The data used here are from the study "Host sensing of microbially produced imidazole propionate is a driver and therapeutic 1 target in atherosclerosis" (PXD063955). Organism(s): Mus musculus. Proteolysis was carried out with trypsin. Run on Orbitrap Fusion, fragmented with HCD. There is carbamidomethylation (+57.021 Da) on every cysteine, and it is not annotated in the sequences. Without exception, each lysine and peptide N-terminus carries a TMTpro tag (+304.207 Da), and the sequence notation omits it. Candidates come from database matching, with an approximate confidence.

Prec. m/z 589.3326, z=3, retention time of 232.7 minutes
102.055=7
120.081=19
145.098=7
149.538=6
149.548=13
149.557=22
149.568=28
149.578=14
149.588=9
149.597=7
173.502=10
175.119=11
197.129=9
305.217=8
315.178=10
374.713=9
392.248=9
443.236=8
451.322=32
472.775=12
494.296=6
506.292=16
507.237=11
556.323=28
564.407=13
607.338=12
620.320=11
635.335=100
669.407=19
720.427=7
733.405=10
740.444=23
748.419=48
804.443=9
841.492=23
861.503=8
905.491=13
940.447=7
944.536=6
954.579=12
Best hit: SNEILTAIIQGM(ox)R 99%
PTMs: oxidation on M12 | Monoisotopic mass: 1764.9729 Da | Error: +1.8 ppm | Intensity explained: 65% | Backbone bonds with an ion: 10 of 12 | Protein: Importin subunit beta-1 (Kpnb1, P70168) | Residues the ladder does not order: Q10-M12
Fragment annotation:
immonium E: 102.06
y1: 175.12
intact tag: 305.22
y3-CH4SO: 315.18
b1: 392.25
y4-CH4SO: 443.24
b2: 506.29
y4: 507.24
y5-CH4SO: 556.32
a3: 607.34
y5: 620.32
b3: 635.34
y6-CH4SO: 669.41
a4: 720.43
y6: 733.41
y7-CH4SO: 740.44
b4: 748.42
y7: 804.44
y8-CH4SO: 841.49
b5: 861.50
y8: 905.49
b6-H2O: 944.54
y9-CH4SO: 954.58